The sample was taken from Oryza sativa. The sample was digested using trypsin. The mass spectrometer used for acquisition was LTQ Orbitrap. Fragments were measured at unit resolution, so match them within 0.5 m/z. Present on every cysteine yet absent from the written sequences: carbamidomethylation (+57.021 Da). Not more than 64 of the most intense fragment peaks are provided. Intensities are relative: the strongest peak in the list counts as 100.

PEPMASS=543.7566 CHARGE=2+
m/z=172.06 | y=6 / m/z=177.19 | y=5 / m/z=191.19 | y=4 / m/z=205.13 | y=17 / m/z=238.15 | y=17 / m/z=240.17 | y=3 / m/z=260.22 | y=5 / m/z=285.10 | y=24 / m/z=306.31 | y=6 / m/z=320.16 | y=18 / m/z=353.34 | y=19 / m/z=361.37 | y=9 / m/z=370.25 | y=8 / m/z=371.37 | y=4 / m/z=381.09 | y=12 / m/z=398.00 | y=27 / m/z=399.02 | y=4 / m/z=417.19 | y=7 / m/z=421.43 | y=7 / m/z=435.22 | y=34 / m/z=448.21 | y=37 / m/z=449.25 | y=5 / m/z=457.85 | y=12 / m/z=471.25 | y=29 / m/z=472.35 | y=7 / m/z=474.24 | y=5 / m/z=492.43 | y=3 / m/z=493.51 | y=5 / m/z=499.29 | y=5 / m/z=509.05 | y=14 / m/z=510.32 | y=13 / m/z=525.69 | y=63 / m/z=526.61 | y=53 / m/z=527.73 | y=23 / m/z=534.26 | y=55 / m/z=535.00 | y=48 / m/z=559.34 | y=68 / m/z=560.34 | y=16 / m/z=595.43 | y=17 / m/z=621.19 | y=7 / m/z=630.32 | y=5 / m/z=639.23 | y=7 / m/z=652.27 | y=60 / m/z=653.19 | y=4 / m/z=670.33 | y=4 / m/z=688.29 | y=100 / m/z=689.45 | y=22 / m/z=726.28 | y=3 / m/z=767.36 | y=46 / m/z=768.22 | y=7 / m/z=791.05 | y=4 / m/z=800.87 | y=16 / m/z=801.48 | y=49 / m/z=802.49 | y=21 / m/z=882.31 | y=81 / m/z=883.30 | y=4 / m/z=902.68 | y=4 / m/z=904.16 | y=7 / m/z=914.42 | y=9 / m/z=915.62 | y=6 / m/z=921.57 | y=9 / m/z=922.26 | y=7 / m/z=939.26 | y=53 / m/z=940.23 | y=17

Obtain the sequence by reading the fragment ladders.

A neutral mass of 1085.499 Da follows from the precursor at m/z 543.7566 with charge 2+.

y ladder, starting at 19.018 for water plus a proton, read from the C-terminus:
y2 260.22: +241.20 = a gap, perhaps K/Q + L/I
y3 361.37: +101.15 = T
y4 448.21: +86.84 = S
y5 595.43: +147.22 = F
y6 652.27: +56.84 = G
y7 767.36: +115.09 = D
y8 882.31: +114.95 = D
y9 939.26: +56.95 = G
Whole peptide (MH+) minus the last y ion: 147.25 = F

b ladder as read from the N-terminus, with a proton (1.007) as the base:
b2 205.13: +204.12 = a gap, perhaps F + G, or G + M(+15.99)
b3 320.16: +115.03 = D
b4 435.22: +115.06 = D
b6 639.23: +204.01 = a gap, perhaps F + G, or G + M(+15.99)
b7 726.28: +87.05 = S
Gap between the last b ion and the whole peptide (MH+, less water): 342.22 = a gap, perhaps R + W

The steps fix FGDDGFST(241.20 Da), where a mass stands for residues that they leave open.

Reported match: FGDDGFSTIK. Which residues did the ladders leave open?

241.20: IK, 241.179 by calculation
Peptide mass: 1085.503 Da (calculated).

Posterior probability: 0.99
Peaks accounted for:
mz,ion
260.22,y2
361.37,y3
448.21,y4
595.43,y5
652.27,y6
767.36,y7
882.31,y8
939.26,y9
205.13,b2
320.16,b3
435.22,b4
639.23,b6
726.28,b7
417.19,b4-H2O
474.24,b5-H2O
621.19,b6-H2O
177.19,a2
534.26,precursor-H2O^2
449.25,y4+i
653.19,y6+i
768.22,y7+i
883.30,y8+i